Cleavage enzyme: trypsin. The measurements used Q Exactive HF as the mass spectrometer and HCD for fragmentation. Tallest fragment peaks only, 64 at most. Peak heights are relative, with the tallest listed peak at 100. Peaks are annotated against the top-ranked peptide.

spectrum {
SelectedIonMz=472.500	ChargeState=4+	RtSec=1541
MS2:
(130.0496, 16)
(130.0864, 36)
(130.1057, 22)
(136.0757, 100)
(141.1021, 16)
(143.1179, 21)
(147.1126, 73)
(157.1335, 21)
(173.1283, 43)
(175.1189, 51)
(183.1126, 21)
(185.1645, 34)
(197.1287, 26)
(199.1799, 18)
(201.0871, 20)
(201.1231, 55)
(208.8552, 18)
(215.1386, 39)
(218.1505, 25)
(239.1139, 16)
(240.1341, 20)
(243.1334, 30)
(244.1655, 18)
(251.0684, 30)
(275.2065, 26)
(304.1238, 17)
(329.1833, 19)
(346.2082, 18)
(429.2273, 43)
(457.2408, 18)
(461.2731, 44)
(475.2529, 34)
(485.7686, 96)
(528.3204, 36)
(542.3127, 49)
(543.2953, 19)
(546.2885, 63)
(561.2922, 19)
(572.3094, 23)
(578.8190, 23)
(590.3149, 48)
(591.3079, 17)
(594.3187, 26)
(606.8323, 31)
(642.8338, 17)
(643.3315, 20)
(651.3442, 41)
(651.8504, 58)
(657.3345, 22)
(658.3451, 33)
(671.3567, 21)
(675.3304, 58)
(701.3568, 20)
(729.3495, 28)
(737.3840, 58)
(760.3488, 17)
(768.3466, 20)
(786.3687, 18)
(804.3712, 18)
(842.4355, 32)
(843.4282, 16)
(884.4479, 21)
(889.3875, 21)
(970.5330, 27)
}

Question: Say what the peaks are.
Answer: 485.7686 b9^2+ | 147.1126 y1 | 546.2885 y5 | 675.3304 y6 | 201.1231 y2-17 | 542.3127 b10^2+ | 429.2273 b8^2+ | 130.0864 y1-17 | 475.2529 y4 | 606.8323 b11^2+ | 970.5330 b9 | 218.1505 y2 | 671.3567 b12^2+ | 329.1833 y3-17 | 786.3687 y7-18 | 804.3712 y7 | 346.2082 y3 | 457.2408 y4-18

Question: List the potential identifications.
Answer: KLADDRSALLEEAEQAK [99%]

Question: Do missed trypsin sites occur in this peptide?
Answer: The peptide has 2, after K1 and R6.